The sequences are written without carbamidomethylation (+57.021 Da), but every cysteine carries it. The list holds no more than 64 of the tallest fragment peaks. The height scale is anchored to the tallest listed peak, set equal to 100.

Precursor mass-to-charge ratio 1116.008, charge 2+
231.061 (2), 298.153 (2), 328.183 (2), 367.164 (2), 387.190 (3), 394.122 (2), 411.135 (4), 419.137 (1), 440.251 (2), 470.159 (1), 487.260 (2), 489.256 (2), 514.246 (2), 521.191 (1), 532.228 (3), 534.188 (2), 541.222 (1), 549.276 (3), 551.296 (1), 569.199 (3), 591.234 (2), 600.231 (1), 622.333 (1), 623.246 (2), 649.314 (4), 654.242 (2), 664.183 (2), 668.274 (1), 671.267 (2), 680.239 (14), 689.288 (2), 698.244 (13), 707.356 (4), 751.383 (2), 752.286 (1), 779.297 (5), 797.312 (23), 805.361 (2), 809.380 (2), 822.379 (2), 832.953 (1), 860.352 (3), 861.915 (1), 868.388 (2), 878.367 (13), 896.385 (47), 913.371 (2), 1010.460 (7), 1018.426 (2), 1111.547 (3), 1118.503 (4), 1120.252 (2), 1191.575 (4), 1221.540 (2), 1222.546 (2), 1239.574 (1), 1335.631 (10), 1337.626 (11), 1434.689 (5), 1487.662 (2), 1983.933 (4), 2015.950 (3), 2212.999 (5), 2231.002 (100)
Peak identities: GTEV internal = 387.190; b_3 = 411.135; PEVST internal = 514.246; b_5 = 569.199; b_6-H2O = 680.239; b_6 = 698.244; y_7 = 707.356; b_7-H2O = 779.297; b_7 = 797.312; y_8-NH3 = 805.361; y_8 = 822.379; a_8 = 868.388; b_8-H2O = 878.367; b_8 = 896.385; y_10 = 1010.460; b_11 = 1221.540; b_11 isotope = 1222.546; y_13 = 1335.631; y_14 = 1434.689; y_19 = 1983.933; precursor = 2231.002
Proposed peptide: CSYGTEVVPEVSTDGTETATK (probable)
PTMs: only the fixed ones; Chemical formula: C92H147N23O39S; Theoretical neutral mass: 2229.9947 Da; Backbone bonds with an ion: 9 of 20; Measured neutral mass: 2230.001 Da

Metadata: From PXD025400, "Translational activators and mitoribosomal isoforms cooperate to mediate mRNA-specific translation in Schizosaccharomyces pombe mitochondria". The sample is from Schizosaccharomyces pombe 927. Experimental condition: material: mitochondria; extract: anti-cMyc immunoprecipitate. Cleaved with trypsin. The instrument in this experiment was timsTOF Pro.